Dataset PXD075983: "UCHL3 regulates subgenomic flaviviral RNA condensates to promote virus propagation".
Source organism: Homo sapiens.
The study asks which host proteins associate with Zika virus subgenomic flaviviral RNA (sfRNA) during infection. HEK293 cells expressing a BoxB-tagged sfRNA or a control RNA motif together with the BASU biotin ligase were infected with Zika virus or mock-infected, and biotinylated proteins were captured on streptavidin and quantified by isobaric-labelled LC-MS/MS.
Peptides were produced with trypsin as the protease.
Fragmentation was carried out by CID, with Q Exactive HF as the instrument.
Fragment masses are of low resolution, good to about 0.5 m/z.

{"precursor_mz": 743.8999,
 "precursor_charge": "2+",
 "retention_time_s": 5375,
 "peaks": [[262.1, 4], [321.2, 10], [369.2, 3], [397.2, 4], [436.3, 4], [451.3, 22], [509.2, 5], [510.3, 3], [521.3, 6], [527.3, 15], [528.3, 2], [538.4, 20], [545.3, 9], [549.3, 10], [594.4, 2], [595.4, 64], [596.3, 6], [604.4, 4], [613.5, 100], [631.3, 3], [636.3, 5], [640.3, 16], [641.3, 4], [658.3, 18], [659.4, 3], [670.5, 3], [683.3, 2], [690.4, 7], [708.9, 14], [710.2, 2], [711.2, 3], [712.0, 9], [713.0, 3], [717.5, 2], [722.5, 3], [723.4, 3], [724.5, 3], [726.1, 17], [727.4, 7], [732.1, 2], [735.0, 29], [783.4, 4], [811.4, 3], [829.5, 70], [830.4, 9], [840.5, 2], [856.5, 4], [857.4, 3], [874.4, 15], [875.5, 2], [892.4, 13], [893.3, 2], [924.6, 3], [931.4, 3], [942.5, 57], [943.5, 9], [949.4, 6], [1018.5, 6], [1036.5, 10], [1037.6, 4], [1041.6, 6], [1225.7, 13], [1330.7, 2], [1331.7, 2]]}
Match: C(cam)TPSVISFGSK(tmtpro)
Confidence: 99%
Mods: carbamidomethylation on C1 and a TMTpro tag on K11 | Monoisotopic mass: 1485.7822 Da | Intensity explained: 79% | Source protein: Heat shock protein 105 kDa (HSPH1, Q92598) | Species: Homo sapiens | Neutral mass: 1485.785 Da | Order not shown by the fragments: C1-T2, P3-S4, S7-F8
Explained peaks: [(613.5, "y9 2+"), (829.5, "y5"), (595.4, "y3"), (942.5, "y6"), (735.0, "precursor-H2O 2+"), (451.3, "y1"), (538.4, "y2"), (658.3, "b6"), (640.3, "b6-H2O"), (527.3, "b5-H2O"), (874.4, "b8-H2O"), (892.4, "b8"), (1225.7, "y9"), (1036.5, "b10"), (545.3, "b5"), (943.5, "y6 13C"), (830.4, "y5 13C"), (727.4, "b7-H2O"), (596.3, "y3 13C"), (1041.6, "y7"), (949.4, "b9"), (1018.5, "b10-H2O"), (641.3, "b6-H2O 13C"), (262.1, "b2"), (1037.6, "b10 13C"), (931.4, "b9-H2O"), (659.4, "b6 13C"), (724.5, "y4-H2O"), (811.4, "y5-H2O"), (924.6, "y6-H2O"), (528.3, "b5-H2O 13C"), (875.5, "b8-H2O 13C"), (893.3, "b8 13C")]